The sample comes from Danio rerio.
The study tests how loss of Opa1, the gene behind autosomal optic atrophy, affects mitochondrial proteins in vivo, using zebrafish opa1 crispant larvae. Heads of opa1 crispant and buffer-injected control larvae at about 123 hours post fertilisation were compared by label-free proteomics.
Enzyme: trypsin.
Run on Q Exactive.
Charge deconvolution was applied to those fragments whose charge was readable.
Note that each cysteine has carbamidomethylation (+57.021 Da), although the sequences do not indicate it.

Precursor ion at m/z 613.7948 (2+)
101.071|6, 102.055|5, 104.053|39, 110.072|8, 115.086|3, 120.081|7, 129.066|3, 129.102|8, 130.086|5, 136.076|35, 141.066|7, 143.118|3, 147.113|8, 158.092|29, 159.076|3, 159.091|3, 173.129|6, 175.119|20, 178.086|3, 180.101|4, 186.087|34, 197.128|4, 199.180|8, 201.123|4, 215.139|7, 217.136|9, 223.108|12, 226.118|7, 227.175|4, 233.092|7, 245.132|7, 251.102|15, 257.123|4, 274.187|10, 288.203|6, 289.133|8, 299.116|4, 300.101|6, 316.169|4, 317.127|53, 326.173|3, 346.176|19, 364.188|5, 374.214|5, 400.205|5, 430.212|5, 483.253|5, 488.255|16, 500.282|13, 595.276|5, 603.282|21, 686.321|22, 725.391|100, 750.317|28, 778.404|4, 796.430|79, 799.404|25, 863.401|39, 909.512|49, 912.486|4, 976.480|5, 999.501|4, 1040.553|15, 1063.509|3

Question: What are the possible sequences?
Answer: YSIIM(ox)DNGAAR, 99%

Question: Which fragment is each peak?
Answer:
| m/z | ion |
|---|---|
| 104.053 | imm(M) |
| 136.076 | imm(Y) |
| 158.092 | y1-NH3 |
| 175.119 | y1 |
| 223.108 | a2 |
| 233.092 | b2-H2O |
| 251.102 | b2 |
| 346.176 | b3-H2O |
| 364.188 | b3 |
| 374.214 | y4 |
| 488.255 | y5 |
| 603.282 | y6 |
| 686.321 | y7-CH4SO |
| 750.317 | y7 |
| 799.404 | y8-CH4SO |
| 863.401 | y8 |
| 912.486 | y9-CH4SO |
| 976.480 | y9 |
| 1063.509 | y10 |

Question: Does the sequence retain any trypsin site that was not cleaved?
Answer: Count: 0.

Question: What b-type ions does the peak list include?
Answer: b2 and b3.

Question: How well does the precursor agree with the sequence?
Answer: Theory gives m/z 613.7953; the error is then -0.9 ppm.